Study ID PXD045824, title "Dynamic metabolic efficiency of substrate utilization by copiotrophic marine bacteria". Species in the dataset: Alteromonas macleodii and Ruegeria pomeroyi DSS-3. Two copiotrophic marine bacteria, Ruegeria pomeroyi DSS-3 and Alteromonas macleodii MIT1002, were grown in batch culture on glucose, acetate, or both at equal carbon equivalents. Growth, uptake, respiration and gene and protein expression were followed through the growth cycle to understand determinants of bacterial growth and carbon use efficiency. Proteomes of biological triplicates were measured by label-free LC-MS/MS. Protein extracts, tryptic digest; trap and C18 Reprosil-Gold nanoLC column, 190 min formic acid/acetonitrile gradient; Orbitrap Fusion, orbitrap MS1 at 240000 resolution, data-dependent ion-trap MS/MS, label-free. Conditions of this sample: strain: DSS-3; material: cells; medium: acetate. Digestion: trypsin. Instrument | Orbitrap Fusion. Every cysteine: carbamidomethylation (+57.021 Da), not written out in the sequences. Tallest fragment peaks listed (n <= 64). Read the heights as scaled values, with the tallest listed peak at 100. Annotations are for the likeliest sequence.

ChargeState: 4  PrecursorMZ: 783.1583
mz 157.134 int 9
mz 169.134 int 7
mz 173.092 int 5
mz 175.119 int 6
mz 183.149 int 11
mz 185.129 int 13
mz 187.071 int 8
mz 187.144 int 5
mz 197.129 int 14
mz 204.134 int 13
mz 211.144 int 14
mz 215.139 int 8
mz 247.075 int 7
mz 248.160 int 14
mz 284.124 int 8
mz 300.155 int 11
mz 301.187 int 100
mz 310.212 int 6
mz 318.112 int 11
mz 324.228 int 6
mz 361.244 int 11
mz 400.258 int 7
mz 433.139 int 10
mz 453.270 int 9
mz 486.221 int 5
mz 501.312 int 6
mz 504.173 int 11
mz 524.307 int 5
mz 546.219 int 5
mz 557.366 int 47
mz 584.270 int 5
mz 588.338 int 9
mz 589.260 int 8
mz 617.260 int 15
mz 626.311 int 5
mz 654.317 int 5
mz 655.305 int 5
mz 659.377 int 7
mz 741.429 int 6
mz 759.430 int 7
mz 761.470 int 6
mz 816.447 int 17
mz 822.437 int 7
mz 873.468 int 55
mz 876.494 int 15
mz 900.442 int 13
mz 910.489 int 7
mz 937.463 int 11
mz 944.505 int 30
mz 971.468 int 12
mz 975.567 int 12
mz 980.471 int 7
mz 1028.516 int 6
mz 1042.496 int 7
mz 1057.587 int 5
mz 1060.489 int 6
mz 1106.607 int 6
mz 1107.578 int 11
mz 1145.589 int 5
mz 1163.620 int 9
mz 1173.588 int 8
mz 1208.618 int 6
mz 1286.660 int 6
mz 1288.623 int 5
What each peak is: 187.144: a2+; 197.129: b2-H2O+; 215.139: b2+; 248.160: y2+; 284.124: internal DPA; 300.155: internal ALD; 310.212: internal PVI; 361.244: y3+; 546.219: internal PADFD; 557.366: y5+; 584.270: b7-NH3+; 654.317: b8-H2O+; 655.305: b8-NH3+; 759.430: y7+; 816.447: y8+; 873.468: y9+; 900.442: b10+; 944.505: y10+; 971.468: b20-H2O++; 980.471: b20++; 1057.587: y11+
ID: LTAGSNGALDPADFDRTVGTLLAGGSDPVITK
Estimated confidence: 0.90
Alternatives: none
Modified residues: none
Bonds covered: 11 of 31
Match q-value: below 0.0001
From protein: Thiamine pyrimidine synthase (SPO1788, Q5LSI0)
Observed mass: 3128.604 Da
Probable co-eluting peptide: ADMDALPIIEATGLDYASTVPGK (3+), giving 187.071: b2+; 204.134: y2+; 301.187: y3+; 318.112: b3+; 400.258: y4+; 433.139: b4+; 504.173: b5+; 588.338: y6+; 617.260: b6+; 659.377: y7+; 822.437: y8+; 937.463: y9+; 1208.618: y12+